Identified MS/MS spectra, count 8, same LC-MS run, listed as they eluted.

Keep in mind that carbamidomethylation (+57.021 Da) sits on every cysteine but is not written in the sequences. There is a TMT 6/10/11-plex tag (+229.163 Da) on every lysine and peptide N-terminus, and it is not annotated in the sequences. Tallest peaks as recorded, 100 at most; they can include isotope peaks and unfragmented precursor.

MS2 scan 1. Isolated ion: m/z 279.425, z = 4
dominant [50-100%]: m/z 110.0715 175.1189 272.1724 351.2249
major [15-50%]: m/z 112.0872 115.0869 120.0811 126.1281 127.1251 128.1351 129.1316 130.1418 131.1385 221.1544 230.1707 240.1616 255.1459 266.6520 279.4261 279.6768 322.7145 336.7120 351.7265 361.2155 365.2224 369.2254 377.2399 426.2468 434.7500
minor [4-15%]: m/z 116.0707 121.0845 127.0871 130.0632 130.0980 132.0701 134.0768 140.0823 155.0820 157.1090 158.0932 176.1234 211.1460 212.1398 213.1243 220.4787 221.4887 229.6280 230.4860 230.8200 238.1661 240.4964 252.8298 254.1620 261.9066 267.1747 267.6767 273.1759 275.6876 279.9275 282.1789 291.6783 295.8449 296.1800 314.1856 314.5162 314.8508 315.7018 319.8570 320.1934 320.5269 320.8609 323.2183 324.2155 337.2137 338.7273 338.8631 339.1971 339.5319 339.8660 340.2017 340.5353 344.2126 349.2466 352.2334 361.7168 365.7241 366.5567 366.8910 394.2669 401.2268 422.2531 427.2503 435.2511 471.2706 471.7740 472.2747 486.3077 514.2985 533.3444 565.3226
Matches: {"FRRGPPR": "99%"}
Theoretical neutral mass: 1113.6722 Da
Intensity explained: 57%
Observed mass: 1113.671 Da
Stretches of unproven order: none
Peak assignments: 112.0872 immonium R-NH3, 120.0811 immonium F, 121.0845 immonium F M+1, 126.1281 reporter, 127.0871 internal-GP-CO, 127.1251 reporter, 128.1351 reporter, 129.1316 reporter, 130.1418 reporter, 131.1385 reporter, 155.0820 internal-GP, 157.1090 y1-H2O, 158.0932 y1-NH3, 175.1189 y1, 176.1234 y1 M+1, 230.1707 cleaved tag, 230.4860 b3^3, 230.8200 b3^3 M+1, 254.1620 y2-H2O, 255.1459 y2-NH3, 267.1747 b2^2, 267.6767 b2^2 M+1, 272.1724 y2, 273.1759 y2 M+1, 279.4261 precursor^4, 279.6768 precursor^4 M+1, 279.9275 precursor^4 M+2, 291.6783 y5^2, 336.7120 b3-NH3^2, 337.2137 b3-NH3^2 M+1, 349.2466 a1, 361.2155 y6-NH3^2, 361.7168 y6-NH3^2 M+1, 365.2224 b4-NH3^2, 365.7241 b4-NH3^2 M+1, 369.2254 y3, 377.2399 b1, 426.2468 y4, 427.2503 y4 M+1, 533.3444 b2, 565.3226 y5-NH3

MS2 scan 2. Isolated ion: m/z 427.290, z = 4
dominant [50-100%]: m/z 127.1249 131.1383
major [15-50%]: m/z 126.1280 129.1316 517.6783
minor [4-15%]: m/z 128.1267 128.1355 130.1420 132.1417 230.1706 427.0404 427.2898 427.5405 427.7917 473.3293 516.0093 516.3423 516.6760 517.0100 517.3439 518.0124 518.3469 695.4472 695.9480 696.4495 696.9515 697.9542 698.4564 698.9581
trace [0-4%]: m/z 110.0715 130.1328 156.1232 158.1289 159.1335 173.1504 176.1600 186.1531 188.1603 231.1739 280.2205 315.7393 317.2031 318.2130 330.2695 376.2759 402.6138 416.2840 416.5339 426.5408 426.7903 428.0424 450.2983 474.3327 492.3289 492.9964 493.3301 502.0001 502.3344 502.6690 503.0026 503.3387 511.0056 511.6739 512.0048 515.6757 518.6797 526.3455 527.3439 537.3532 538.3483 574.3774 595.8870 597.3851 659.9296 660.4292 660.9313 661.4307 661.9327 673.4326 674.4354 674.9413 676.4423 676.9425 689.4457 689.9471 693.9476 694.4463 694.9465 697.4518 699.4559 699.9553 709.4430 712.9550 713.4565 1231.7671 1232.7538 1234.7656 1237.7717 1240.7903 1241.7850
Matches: {"STKKTPK": "90%"}
Theoretical neutral mass: 1705.1273 Da
Intensity explained: 60%
Observed mass: 1705.131 Da
Stretches of unproven order: T2-K4
Peak assignments: 126.1280 reporter, 127.1249 reporter, 128.1267 reporter, 128.1355 reporter, 129.1316 reporter, 130.1328 reporter, 130.1420 reporter, 131.1383 reporter, 132.1417 reporter M+1, 230.1706 cleaved tag, 231.1739 cleaved tag M+1, 317.2031 b1, 376.2759 y1, 427.2898 precursor^4, 427.5405 precursor^4 M+1, 427.7917 precursor^4 M+2, 428.0424 precursor^4 M+3, 473.3293 y2, 474.3327 y2 M+1, 574.3774 y3

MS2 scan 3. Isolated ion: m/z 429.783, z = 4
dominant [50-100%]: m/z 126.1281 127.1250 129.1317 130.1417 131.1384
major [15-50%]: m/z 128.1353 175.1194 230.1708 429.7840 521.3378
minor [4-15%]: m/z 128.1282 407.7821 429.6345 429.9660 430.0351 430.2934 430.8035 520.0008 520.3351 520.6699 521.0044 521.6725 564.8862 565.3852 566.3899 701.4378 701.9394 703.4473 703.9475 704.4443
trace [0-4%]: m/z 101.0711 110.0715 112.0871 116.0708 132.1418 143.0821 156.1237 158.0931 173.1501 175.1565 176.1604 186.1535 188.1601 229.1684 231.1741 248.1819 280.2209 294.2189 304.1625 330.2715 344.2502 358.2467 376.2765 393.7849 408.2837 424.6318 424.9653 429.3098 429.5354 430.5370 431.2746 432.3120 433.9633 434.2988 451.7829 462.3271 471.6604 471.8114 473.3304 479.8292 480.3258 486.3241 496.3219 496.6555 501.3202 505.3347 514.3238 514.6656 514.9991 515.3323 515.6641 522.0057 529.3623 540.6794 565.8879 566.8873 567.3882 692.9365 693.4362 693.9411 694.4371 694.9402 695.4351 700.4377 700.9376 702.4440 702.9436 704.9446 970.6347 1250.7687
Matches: {"KQVQKLER": "99%"}
Theoretical neutral mass: 1715.1026 Da
Intensity explained: 67%
Observed mass: 1715.103 Da
Stretches of unproven order: none
Peak assignments: 101.0711 immonium Q, 112.0871 immonium R-NH3, 126.1281 reporter, 127.1250 reporter, 128.1282 reporter, 128.1353 reporter, 129.1317 reporter, 130.1417 reporter, 131.1384 reporter, 132.1418 reporter M+1, 158.0931 y1-NH3, 175.1194 y1, 230.1708 cleaved tag, 231.1741 cleaved tag M+1, 294.2189 b1^2, 304.1625 y2, 358.2467 b2^2, 407.7821 b3^2, 408.2837 b3^2 M+1, 429.7840 precursor^4, 430.0351 precursor^4 M+1, 433.9633 b5^3, 434.2988 b5^3 M+1, 451.7829 y5^2, 471.6604 b6^3, 471.8114 b4^2, 501.3202 y6^2

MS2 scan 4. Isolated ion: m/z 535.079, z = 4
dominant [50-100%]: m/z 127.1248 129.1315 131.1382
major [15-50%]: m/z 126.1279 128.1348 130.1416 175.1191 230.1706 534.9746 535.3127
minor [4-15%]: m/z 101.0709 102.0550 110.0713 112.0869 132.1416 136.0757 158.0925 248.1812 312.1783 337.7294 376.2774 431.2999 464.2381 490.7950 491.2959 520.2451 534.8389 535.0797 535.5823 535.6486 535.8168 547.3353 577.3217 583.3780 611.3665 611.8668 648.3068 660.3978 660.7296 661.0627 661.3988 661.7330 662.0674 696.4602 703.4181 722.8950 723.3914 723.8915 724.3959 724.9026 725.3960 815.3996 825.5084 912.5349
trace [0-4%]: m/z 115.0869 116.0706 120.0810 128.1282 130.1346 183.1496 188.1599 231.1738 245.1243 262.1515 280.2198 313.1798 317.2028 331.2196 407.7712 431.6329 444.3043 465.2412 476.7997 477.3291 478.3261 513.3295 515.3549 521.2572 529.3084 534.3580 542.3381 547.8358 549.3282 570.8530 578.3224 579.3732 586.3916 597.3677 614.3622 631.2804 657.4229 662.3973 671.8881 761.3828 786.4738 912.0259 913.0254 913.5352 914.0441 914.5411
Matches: {"KYTELQLEAAKR": "99%"}
Theoretical neutral mass: 2136.2875 Da
Intensity explained: 58%
Observed mass: 2136.287 Da
Stretches of unproven order: K1-E4, L7-E8, A9-K11
Peak assignments: 101.0709 immonium Q, 102.0550 immonium E, 112.0869 immonium R-NH3, 126.1279 reporter, 127.1248 reporter, 128.1282 reporter, 128.1348 reporter, 129.1315 reporter, 130.1346 reporter, 130.1416 reporter, 131.1382 reporter, 132.1416 reporter M+1, 136.0757 immonium Y, 158.0925 y1-NH3, 175.1191 y1, 230.1706 cleaved tag, 231.1738 cleaved tag M+1, 337.7294 y4^2, 490.7950 b4^2, 491.2959 b4^2 M+1, 515.3549 y2-NH3, 535.0797 precursor^4, 547.3353 b5^2, 547.8358 b5^2 M+1, 570.8530 y8-NH3^2, 579.3732 y8^2, 586.3916 y3-NH3, 611.3665 b6^2, 611.8668 b6^2 M+1, 657.4229 y4-NH3, 786.4738 y5-NH3

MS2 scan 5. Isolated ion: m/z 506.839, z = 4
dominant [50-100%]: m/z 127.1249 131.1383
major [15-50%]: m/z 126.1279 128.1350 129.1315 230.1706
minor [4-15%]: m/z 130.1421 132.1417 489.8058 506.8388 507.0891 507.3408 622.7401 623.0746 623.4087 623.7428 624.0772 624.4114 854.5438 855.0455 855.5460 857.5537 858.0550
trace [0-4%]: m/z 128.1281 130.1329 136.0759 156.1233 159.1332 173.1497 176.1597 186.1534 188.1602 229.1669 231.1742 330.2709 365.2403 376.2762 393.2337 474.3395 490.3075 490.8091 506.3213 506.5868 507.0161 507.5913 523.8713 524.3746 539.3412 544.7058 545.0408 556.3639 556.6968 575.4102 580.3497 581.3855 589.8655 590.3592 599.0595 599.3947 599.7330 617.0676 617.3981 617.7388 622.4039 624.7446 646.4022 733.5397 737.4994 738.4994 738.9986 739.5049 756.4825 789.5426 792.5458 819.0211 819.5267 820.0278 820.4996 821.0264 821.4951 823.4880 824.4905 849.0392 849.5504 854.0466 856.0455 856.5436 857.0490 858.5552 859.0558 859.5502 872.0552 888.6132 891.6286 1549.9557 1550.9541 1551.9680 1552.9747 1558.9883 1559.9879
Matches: {"YLKDVTLKK": "99%"}
Theoretical neutral mass: 2023.3217 Da
Intensity explained: 68%
Observed mass: 2023.327 Da
Stretches of unproven order: L2-K3
Peak assignments: 126.1279 reporter, 127.1249 reporter, 128.1281 reporter, 128.1350 reporter, 129.1315 reporter, 130.1329 reporter, 130.1421 reporter, 131.1383 reporter, 132.1417 reporter M+1, 136.0759 immonium Y, 230.1706 cleaved tag, 231.1742 cleaved tag M+1, 365.2403 a1, 376.2762 y1, 393.2337 b1, 474.3395 y4^2, 489.8058 b4^2, 490.3075 b4^2 M+1, 490.8091 b4^2 M+2, 506.8388 precursor^4, 507.0891 precursor^4 M+1, 507.3408 precursor^4 M+2, 507.5913 precursor^4 M+3, 523.8713 y5^2, 524.3746 y5^2 M+1, 539.3412 b5^2, 544.7058 y8^3, 545.0408 y8^3 M+1, 581.3855 y6^2, 589.8655 b6^2, 646.4022 b7^2, 733.5397 y2

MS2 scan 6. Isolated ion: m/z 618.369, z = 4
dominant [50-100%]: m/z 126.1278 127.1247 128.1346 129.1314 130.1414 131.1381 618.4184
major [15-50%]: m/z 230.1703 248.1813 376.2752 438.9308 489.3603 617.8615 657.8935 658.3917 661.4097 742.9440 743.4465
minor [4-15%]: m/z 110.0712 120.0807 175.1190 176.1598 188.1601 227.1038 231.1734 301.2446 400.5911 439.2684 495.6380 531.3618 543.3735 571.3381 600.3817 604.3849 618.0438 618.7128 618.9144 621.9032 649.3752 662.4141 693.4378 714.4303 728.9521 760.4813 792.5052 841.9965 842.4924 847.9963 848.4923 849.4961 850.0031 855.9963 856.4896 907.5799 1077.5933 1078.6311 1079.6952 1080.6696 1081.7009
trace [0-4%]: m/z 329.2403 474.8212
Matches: {"IKREVDDLGPEVGDIK": "99%"}
Theoretical neutral mass: 2469.4411 Da
Intensity explained: 71%
Observed mass: 2469.447 Da
Stretches of unproven order: I1-D6, P10-E11
Peak assignments: 126.1278 reporter, 127.1247 reporter, 128.1346 reporter, 129.1314 reporter, 130.1414 reporter, 131.1381 reporter, 227.1038 internal-PE, 230.1703 cleaved tag, 231.1734 cleaved tag M+1, 376.2752 y1, 400.5911 b6^3, 438.9308 b7^3, 439.2684 b7^3 M+1, 489.3603 y2, 495.6380 b9^3, 600.3817 b6^2, 604.3849 y3, 649.3752 b7-NH3^2, 657.8935 b7^2, 658.3917 b7^2 M+1, 661.4097 y4, 662.4141 y4 M+1, 714.4303 b8^2, 742.9440 b9^2, 743.4465 b9^2 M+1, 760.4813 y5, 855.9963 b11^2

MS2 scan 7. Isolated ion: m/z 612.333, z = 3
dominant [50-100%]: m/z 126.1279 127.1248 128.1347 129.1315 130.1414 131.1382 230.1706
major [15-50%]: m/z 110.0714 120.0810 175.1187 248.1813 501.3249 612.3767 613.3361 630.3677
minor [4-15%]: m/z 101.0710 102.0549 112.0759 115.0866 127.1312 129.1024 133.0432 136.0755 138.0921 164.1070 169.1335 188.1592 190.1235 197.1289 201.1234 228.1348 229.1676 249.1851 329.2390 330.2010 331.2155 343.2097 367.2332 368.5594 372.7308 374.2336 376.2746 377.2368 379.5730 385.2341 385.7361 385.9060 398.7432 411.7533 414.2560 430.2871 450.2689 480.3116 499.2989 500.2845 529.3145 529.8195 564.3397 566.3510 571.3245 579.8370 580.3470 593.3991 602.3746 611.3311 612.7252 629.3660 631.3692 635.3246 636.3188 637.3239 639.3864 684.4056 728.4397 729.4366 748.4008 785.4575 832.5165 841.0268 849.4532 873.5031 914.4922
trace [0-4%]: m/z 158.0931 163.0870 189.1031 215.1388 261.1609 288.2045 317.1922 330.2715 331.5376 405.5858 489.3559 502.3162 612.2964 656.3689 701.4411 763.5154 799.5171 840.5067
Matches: {"TVAEVQETLAEM(+15.99)IR": "99%"}
Theoretical neutral mass: 1833.9709 Da
Intensity explained: 60%
Observed mass: 1833.977 Da
Stretches of unproven order: Q6-E7, A10-M12
Peak assignments: 101.0710 immonium Q, 102.0549 immonium E, 126.1279 reporter, 127.1248 reporter, 127.1312 reporter, 128.1347 reporter, 129.1315 reporter, 130.1414 reporter, 131.1382 reporter, 158.0931 y1-NH3, 175.1187 y1, 230.1706 cleaved tag, 288.2045 y2, 331.2155 b1, 430.2871 b2, 500.2845 y4-CH4SO, 501.3249 b3, 571.3245 y5-CH4SO, 602.3746 a4, 630.3677 b4, 631.3692 b4 M+1, 635.3246 y5, 684.4056 y6-CH4SO, 701.4411 a5, 729.4366 b5, 748.4008 y6, 785.4575 y7-CH4SO, 849.4532 y7, 914.4922 y8-CH4SO

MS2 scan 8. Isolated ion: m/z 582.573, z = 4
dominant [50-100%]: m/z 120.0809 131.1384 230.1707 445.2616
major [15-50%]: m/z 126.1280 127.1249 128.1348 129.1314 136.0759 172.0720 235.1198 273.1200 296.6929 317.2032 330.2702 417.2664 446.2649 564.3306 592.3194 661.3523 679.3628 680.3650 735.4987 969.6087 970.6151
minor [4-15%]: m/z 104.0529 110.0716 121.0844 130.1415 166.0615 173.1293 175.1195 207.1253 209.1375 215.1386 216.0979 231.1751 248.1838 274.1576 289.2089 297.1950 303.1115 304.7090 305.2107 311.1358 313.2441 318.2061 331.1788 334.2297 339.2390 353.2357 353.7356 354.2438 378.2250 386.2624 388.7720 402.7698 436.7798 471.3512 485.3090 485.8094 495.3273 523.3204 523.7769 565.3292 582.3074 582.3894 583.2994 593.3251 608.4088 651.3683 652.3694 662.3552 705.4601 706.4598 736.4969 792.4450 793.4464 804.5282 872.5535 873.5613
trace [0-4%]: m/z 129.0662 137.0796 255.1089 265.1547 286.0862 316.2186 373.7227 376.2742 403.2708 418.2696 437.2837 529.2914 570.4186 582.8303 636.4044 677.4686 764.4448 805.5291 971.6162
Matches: {"SQFSLTNGMYPHKLVF": "99%"}
Theoretical neutral mass: 2326.2550 Da
Intensity explained: 82%
Observed mass: 2326.263 Da
Stretches of unproven order: T6-M9, K13-L14, V15-F16
Peak assignments: 104.0529 immonium M, 110.0716 immonium H, 120.0809 immonium F, 121.0844 immonium F M+1, 126.1280 reporter, 127.1249 reporter, 128.1348 reporter, 129.1314 reporter, 130.1415 reporter, 131.1384 reporter, 136.0759 immonium Y, 137.0796 immonium Y M+1, 172.0720 internal-NG, 207.1253 internal-PH-CO, 215.1386 internal-LT, 216.0979 internal-TN, 230.1707 cleaved tag, 231.1751 cleaved tag M+1, 235.1198 internal-PH, 255.1089 internal-TNG-H2O, 265.1547 y2, 273.1200 internal-TNG, 289.2089 a1, 303.1115 internal-NGM, 317.2032 b1, 318.2061 b1 M+1, 378.2250 y7^3, 417.2664 a2, 418.2696 a2 M+1, 436.7798 y5^2, 437.2837 y5^2 M+1, 445.2616 b2, 446.2649 b2 M+1, 471.3512 internal-KL, 485.3090 y6^2, 495.3273 internal-HK, 564.3306 a3, 565.3292 a3 M+1, 570.4186 internal-KLV, 592.3194 b3, 593.3251 b3 M+1, 608.4088 internal-HKL, 651.3683 a4, 652.3694 a4 M+1, 661.3523 b4-H2O, 662.3552 b4-H2O M+1, 679.3628 b4, 680.3650 b4 M+1, 705.4601 internal-PHKL, 706.4598 internal-PHKL M+1, 735.4987 y4, 736.4969 y4 M+1, 792.4450 b5, 793.4464 b5 M+1, 804.5282 internal-PHKLV, 805.5291 internal-PHKLV M+1, 872.5535 y5, 873.5613 y5 M+1, 969.6087 y6, 970.6151 y6 M+1, 971.6162 y6 M+2

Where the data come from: Sampled organism(s): Mus musculus. Experimental condition: strain: C3H/10T1/2; material: cell lysate; extract: 4xS1m aptamer RNA pulldown, RNase A eluate. Protease: trypsin. MS instrument: LTQ Orbitrap Elite | fragmentation: HCD.